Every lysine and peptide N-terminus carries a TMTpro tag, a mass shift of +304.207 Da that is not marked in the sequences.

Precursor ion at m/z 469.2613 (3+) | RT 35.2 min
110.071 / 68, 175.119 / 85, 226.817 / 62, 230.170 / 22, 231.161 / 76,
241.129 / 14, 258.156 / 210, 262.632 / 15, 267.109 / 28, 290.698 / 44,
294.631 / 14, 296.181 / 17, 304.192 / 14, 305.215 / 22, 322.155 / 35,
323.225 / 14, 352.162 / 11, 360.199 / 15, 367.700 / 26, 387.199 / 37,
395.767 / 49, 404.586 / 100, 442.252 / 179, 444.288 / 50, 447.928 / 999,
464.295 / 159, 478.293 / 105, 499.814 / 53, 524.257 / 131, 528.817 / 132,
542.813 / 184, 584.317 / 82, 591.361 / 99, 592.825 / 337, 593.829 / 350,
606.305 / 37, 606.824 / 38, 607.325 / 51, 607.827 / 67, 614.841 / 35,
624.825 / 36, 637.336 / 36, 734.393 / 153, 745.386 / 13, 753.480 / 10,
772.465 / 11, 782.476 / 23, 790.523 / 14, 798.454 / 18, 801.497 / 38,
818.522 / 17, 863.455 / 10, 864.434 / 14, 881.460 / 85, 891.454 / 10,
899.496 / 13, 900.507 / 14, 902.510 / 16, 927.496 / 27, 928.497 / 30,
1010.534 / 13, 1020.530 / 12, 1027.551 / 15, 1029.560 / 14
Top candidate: RFPLHEM[+15.9949]R
Assignment confidence: 0.99
Modifications: oxidation on M7
Formula: C56[13C]7H101N17[15N]2O15S
Calculated mass: 1404.7621 Da
Precursor mass error: -0.0 ppm
Cleavages seen: 5 of 7
Observed mass: 1404.762 Da
Order not fixed by the main ion series: F2-L4
Interpreted peaks:
175.119: y1
322.155: y2
294.631: y4^2
231.161: b1^2
818.522: b4
478.293: b5^2
542.813: b6^2
258.156: y2-CH4SO
387.199: y3-CH4SO
524.257: y4-CH4SO
262.632: y4-CH4SO^2
637.336: y5-CH4SO
734.393: y6-CH4SO
881.460: y7-CH4SO
591.361: b2-NH3
296.181: b2-NH3^2
801.497: b4-NH3
607.325: b7-H2O^2
790.523: a4
447.928: p-CH4SO^3
110.071: immonium H
305.215: intact tag
607.827: b7-H2O^2 iso1

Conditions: Digested with trypsin. These spectra were measured on Orbitrap Fusion Lumos.